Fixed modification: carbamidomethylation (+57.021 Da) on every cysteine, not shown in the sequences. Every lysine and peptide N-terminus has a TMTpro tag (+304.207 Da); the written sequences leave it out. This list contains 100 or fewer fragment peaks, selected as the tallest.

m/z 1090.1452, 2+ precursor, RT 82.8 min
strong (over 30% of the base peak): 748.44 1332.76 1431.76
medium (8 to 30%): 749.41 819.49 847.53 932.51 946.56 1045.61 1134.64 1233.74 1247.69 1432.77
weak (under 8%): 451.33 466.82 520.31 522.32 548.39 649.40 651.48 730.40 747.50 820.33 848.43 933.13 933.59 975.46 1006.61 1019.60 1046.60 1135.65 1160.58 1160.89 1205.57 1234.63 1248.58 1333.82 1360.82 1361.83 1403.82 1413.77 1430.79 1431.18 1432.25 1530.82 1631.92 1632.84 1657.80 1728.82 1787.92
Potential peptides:
- SGVTVAISDVVVPEAK - 0.99
PTMs: only the fixed ones
Calculated mass: 2178.2757 Da
Matched intensity: 86%
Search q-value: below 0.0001
Protein: DNA-directed RNA polymerase subunit beta' (rpoC, A0ABY3WDV2)
Location: 727-742
Neutral mass: 2178.276 Da
Order not fixed by the main ion series: S1-V3, V12-P13
Marked peaks: y1 = 451.33; a3 = 520.31; y2 = 522.32; b3 = 548.39; b4 = 649.40; y3 = 651.48; y4 or b5 = 748.44; b6 = 819.49; b6 iso1 = 820.33; y5 = 847.53; y5 iso1 = 848.43; b7 = 932.51; y6 = 946.56; b8 = 1019.60; y7 = 1045.61; y7 iso1 = 1046.60; b9 = 1134.64; b9 iso1 = 1135.65; y8 = 1160.58; b10 = 1233.74; b10 iso1 = 1234.63; y9 = 1247.69; y9 iso1 = 1248.58; b11 = 1332.76; b11 iso1 = 1333.82; y10 = 1360.82; y10 iso1 = 1361.83; y11 = 1431.76; y13 = 1631.92; y13 iso1 = 1632.84; b14 = 1657.80

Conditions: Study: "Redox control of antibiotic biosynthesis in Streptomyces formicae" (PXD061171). Taxon: Streptomyces formicae. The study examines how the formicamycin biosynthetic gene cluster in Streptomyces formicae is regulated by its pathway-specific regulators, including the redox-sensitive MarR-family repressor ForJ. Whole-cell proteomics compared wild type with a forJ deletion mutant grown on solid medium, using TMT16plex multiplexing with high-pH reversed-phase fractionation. Sample details: material: whole-cell biomass; medium: SFM agar; time: 5 days growth. The peptides come from proteins digested with trypsin. Which instrument and fragmentation? Orbitrap Eclipse and CID. Expect fragment mass errors of up to 0.5 m/z.